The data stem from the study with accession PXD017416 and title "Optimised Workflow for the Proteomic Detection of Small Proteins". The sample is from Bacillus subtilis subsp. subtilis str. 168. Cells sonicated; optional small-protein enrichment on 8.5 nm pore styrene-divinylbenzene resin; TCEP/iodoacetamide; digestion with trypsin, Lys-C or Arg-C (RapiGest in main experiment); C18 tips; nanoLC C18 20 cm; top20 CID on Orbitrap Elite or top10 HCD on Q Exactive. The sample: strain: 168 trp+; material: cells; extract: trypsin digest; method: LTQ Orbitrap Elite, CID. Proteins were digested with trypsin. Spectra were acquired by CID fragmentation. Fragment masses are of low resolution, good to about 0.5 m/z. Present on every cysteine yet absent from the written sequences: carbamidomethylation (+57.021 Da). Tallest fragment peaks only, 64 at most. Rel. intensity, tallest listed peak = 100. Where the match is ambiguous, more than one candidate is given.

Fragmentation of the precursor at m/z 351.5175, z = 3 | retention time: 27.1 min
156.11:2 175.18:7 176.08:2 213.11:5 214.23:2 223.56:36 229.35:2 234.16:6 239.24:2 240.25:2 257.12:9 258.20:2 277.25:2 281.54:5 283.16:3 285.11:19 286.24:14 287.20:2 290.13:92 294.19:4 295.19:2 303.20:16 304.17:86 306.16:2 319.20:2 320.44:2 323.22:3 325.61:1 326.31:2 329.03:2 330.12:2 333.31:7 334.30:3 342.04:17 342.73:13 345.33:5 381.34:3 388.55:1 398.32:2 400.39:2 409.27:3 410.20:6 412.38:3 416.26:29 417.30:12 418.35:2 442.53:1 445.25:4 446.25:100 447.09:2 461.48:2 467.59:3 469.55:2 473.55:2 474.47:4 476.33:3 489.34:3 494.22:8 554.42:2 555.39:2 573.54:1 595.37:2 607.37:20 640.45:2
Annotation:
234.16 y2 +SK
446.25 y4 +PD
223.56 y4 2+
494.22 b5
607.37 b6 +I
304.17 b6 2+
447.09 y4 isotope
Sequence: AGHDIIPDSK
ID confidence: 98%
Theoretical neutral mass: 1051.5298 Da | Precursor error: +0.8 ppm | From protein: Aryl-phospho-beta-D-glucosidase BglH (bglH, P40740) | Location: 218-227 | Species: Bacillus subtilis | Observed mass: 1051.531 Da